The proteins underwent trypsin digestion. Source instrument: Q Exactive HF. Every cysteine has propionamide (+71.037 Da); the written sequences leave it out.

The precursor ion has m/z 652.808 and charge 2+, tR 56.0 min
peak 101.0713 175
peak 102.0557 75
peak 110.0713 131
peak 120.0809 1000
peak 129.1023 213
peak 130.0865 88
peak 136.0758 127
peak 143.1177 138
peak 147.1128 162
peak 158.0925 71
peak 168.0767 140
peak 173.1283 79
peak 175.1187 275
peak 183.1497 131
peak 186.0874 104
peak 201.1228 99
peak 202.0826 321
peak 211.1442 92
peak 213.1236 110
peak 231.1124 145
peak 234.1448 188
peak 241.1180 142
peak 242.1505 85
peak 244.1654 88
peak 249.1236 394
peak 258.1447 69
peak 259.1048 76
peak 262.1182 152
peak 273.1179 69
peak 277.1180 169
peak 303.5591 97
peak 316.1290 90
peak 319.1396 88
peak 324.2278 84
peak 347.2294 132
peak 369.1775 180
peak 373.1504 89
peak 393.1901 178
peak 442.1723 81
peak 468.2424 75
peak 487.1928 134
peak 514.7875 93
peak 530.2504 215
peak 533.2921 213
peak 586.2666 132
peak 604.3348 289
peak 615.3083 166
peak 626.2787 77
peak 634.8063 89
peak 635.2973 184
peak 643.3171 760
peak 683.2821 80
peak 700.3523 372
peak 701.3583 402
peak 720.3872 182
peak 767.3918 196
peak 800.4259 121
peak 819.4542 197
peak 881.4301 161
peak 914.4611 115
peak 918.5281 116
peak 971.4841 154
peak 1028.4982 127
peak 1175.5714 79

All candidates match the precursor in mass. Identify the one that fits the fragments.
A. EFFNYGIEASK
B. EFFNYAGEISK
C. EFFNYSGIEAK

Choice B (EFFNYAGEISK).

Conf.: 99%
Annotated peaks: 120.0809 = F immonium, 249.1236 = a(2)+, 604.3348 = y(6)+, 533.2921 = y(5)+, 129.1023 = y(1)-H2O+, 767.3918 = y(7)+, 234.1448 = y(2)+, 277.1180 = b(2)+, 147.1128 = y(1)+, 881.4301 = y(8)+, 347.2294 = y(3)+, 1028.4982 = y(9)+, 136.0758 = Y immonium, 130.0865 = y(1)-NH3+, 683.2821 = b(5)-H2O+, 1175.5714 = y(10)+, 259.1048 = b(2)-H2O+, 102.0557 = a(1)+, 258.1447 = y(5)-H2O++